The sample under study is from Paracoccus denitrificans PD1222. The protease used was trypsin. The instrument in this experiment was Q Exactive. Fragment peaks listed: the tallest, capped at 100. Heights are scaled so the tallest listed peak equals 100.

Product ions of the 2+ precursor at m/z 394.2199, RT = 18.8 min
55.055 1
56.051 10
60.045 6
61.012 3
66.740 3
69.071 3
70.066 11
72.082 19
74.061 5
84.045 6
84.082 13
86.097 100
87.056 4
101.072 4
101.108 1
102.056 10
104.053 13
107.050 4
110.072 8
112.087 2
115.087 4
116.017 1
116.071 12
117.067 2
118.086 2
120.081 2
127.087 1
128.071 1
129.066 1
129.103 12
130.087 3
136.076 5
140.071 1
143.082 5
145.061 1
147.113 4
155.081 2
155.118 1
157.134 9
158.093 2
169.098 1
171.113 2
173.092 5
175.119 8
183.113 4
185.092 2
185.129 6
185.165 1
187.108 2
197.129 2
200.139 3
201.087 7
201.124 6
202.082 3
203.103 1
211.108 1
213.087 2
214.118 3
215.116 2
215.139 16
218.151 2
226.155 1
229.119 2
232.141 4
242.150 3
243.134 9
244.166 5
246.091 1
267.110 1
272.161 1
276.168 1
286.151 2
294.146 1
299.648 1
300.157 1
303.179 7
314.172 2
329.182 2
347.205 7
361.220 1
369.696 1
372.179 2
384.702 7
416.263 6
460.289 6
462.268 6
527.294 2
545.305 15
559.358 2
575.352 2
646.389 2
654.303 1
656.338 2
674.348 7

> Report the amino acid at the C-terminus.
R (arginine).

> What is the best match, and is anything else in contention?
* LEEIAGR, 99%

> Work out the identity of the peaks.
m/z 84.045: immonium E-H2O
m/z 86.097: immonium L/I
m/z 102.056: immonium E
m/z 112.087: immonium R-NH3
m/z 158.093: y1-NH3
m/z 175.119: y1
m/z 215.116: y2-NH3
m/z 215.139: a2
m/z 232.141: y2
m/z 242.150: IAG internal
m/z 243.134: b2
m/z 286.151: y3-NH3
m/z 303.179: y3
m/z 314.172: EIA internal
m/z 372.179: b3
m/z 416.263: y4
m/z 527.294: y5-H2O
m/z 545.305: y5
m/z 656.338: y6-H2O
m/z 674.348: y6

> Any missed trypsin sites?
No, none.

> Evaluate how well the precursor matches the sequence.
From the calculated m/z, 394.2191, an error of +2.1 ppm follows.

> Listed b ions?
b2 and b3.